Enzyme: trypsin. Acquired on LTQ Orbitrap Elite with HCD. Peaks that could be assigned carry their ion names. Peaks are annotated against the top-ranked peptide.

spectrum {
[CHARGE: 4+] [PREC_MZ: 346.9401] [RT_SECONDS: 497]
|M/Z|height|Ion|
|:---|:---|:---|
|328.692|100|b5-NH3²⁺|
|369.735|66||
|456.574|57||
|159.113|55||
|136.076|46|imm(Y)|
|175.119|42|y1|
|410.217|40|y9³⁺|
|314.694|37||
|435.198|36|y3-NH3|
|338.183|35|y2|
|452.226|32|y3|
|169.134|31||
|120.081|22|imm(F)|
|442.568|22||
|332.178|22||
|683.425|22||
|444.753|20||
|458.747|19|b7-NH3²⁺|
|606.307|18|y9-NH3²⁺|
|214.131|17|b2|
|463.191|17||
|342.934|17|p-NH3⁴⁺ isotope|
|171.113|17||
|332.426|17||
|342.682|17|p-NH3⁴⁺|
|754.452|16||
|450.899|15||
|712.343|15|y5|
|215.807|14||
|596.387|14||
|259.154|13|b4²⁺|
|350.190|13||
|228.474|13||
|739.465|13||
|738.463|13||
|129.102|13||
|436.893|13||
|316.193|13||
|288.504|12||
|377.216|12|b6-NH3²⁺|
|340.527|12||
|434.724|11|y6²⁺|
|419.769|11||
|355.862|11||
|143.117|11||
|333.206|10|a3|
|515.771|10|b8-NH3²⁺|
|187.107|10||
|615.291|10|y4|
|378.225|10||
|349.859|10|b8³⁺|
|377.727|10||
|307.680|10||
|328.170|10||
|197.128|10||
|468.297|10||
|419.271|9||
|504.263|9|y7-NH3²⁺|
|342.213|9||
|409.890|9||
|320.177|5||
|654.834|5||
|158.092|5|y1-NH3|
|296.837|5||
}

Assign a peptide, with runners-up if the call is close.
1. RGFRRPYNYR (0.99)

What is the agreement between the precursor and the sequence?
theoretical_mz=346.9391; error=+2.9 ppm.